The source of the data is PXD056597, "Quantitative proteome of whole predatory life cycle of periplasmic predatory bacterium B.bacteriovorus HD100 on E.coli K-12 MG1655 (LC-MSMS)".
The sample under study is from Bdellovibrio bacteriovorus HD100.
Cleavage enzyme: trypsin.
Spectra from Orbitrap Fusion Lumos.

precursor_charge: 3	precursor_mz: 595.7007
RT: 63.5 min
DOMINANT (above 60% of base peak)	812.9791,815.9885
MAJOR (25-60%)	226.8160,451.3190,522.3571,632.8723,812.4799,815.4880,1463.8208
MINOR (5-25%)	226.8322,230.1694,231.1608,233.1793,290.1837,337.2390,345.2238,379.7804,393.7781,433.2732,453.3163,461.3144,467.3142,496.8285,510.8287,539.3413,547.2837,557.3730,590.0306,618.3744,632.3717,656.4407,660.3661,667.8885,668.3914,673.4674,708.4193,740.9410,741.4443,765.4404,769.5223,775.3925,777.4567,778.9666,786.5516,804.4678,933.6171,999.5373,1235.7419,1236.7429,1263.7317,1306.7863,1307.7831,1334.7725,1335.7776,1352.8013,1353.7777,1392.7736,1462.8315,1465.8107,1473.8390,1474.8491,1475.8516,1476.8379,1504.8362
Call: (tmtpro)-RIVIFSGGEAK(tmtpro) (confidence 0.99)
Modified residues: a TMTpro tag on the N-terminus and a TMTpro tag on K11
Elemental formula: C69[13C]14H139N17[15N]4O21
Intensity explained: 35%
Backbone bonds with an ion: 8 of 10
Organism: Bdellovibrio bacteriovorus
Explained peaks: b1(2+) = 231.1608, b3(2+) = 337.2390, b4(2+) = 393.7781, y1 = 451.3190, b1 = 461.3144, b5(2+) = 467.3142, b6(2+) = 510.8287, y2 = 522.3571, b7(2+) = 539.3413, b2-17 = 557.3730, b9(2+) = 632.3717, b9(2+) M+1 = 632.8723, b3-17 = 656.4407, b10(2+) = 667.8885, b10(2+) M+1 = 668.3914, b3 = 673.4674, y4 = 708.4193, y5 = 765.4404, b4-17 = 769.5223, b4 = 786.5516, b5 = 933.6171, y7 = 999.5373, a9 = 1235.7419, a9 M+1 = 1236.7429, b9 = 1263.7317, b10 = 1334.7725, b10 M+1 = 1335.7776